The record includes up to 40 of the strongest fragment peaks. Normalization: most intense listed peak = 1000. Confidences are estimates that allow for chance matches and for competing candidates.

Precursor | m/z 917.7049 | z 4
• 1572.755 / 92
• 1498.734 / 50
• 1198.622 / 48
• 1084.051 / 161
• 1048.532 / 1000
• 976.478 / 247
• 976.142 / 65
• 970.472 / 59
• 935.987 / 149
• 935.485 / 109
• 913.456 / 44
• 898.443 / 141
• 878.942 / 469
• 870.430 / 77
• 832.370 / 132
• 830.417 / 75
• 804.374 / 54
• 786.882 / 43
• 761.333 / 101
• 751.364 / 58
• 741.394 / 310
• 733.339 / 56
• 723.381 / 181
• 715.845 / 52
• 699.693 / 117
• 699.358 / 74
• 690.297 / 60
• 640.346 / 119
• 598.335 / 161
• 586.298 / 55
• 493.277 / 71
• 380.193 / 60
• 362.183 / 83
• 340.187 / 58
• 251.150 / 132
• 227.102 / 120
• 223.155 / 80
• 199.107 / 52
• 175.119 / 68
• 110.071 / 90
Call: HLEIFTPP(+15.99)GGGGHGGAAPELPPAQPRPDAGGDFYLR
Posterior probability: 35%
Peak identities: 110.071 -> H immonium; 175.119 -> y(1); 199.107 -> internal TP; 223.155 -> a(2); 227.102 -> internal PE; 251.150 -> b(2); 340.187 -> internal PEL; 362.183 -> b(3)-H2O; 380.193 -> b(3); 493.277 -> b(4); 586.298 -> y(16)+++; 598.335 -> y(4); 640.346 -> b(5); 699.358 -> y(19)+++; 699.693 -> y(19)+++ M+1; 715.845 -> b(15)++; 723.381 -> b(6)-H2O; 741.394 -> b(6); 751.364 -> b(16)++; 786.882 -> b(17)++; 830.417 -> y(15)++; 870.430 -> y(16)-NH3++; 878.942 -> y(16)++; 898.443 -> y(8); 913.456 -> precursor-NH3++++; 935.485 -> y(17)++; 935.987 -> y(17)++ M+1; 976.478 -> y(30)+++; 1048.532 -> y(19)++; 1084.051 -> y(20)++; 1572.755 -> b(17)

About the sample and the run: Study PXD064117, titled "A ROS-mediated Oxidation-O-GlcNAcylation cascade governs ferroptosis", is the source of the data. The sample derives from Homo sapiens. Sample details: material: immunoprecipitated FOXK2 protein; extract: FOXK2 immunoprecipitation, S-Trap digest. The proteins underwent trypsin digestion. The instrument was Orbitrap Fusion Lumos, and the fragmentation method was HCD.